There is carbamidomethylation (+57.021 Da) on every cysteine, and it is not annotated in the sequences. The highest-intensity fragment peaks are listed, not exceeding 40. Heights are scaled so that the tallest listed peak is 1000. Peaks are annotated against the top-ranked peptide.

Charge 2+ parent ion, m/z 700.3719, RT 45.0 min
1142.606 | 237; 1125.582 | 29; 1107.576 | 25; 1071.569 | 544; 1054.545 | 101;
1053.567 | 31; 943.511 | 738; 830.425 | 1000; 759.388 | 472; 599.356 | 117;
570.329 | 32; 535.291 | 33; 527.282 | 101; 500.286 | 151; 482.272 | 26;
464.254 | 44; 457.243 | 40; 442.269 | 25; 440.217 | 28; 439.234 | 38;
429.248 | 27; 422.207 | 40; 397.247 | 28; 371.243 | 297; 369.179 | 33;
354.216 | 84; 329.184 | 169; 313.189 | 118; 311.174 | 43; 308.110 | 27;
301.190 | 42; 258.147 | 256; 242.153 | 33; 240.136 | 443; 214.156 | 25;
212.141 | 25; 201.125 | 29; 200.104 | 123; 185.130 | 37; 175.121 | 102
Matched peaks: y1 +R = 175.121, y3 +PV = 371.243, y4 +E = 500.286, y5 +V = 599.356, y6 +C = 759.388, y7 +A = 830.425, y8 +L = 943.511, y9 +Q = 1071.569, y10 +A = 1142.606, b3 +GSL = 258.147, b4 +A = 329.184, b5 +Q = 457.243, b6 +L = 570.329, y3-NH3 = 354.216, y4-H2O = 482.272, y9-H2O = 1053.567, y9-NH3 = 1054.545, y9-H2O(2+) = 527.282, y10-NH3 = 1125.582, b3-H2O = 240.136, b4-H2O = 311.174, b5-H2O = 439.234, b5-NH3 = 440.217, a4 = 301.190, a5 = 429.248, int(LA) = 185.130, int(AQ) = 200.104, int(SL) = 201.125, int(QL-CO) = 214.156, int(QL) = 242.153, int(LAQ) = 313.189
Interpretation: GSLAQLACVEPVR (prob. 99%)
Mods: only the fixed ones | Chemical formula: C59H102N18O19S | Monoisotopic mass: 1398.7289 Da | Share of listed intensity explained: 95% | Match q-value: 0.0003 | Precursor neutral mass: 1398.729 Da

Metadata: Proteolysis was carried out with trypsin. Instrument: Orbitrap Exploris 480, HCD.